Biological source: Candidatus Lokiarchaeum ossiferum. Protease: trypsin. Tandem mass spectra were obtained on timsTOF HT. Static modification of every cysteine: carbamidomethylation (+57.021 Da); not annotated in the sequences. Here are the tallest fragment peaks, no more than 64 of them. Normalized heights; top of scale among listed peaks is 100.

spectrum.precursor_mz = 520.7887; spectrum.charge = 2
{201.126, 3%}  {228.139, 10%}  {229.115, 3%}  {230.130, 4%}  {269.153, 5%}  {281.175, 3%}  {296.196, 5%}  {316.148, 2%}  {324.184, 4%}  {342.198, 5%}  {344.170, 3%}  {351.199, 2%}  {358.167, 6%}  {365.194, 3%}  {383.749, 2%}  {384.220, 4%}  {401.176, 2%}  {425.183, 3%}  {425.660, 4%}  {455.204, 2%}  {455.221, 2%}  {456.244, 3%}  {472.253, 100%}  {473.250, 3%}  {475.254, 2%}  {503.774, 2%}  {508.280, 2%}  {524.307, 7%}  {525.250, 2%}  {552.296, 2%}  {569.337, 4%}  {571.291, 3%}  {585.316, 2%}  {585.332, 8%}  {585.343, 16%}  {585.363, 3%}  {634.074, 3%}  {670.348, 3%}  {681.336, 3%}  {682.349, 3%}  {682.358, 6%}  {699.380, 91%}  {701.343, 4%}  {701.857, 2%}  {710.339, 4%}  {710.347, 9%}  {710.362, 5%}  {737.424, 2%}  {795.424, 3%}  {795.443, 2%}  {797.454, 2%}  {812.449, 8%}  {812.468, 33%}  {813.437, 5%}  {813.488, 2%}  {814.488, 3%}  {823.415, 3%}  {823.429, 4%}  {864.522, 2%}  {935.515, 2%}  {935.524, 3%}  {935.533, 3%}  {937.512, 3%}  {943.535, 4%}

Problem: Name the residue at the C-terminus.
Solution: Arginine (R)

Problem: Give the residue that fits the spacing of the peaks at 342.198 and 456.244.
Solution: Delta = 114.046; match: asparagine (N) (residue mass 114.043).

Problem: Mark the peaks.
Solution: 472.25 (y4); 585.33 (y5); 699.38 (y6); 812.47 (y7); 229.12 (b2); 342.20 (b3); 456.24 (b4); 569.34 (b5); 795.42 (b7); 358.17 (y3-NH3); 455.22 (y4-NH3); 682.35 (y6-NH3); 795.44 (y7-NH3); 552.30 (b5-NH3); 201.13 (a2)

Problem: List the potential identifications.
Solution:
- DLINIPEAR	almost certain

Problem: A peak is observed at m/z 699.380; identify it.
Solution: The peak at m/z 699.380 comes from y6, that is, the last 6 residues (NIPEAR), charge 1+.

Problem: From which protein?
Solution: Pyruvate synthase subunit PorB (NEF87_002422, A0ABY6HTD5), residues 8 to 16.

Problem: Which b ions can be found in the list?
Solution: b2, b3, b4, b5 and b7.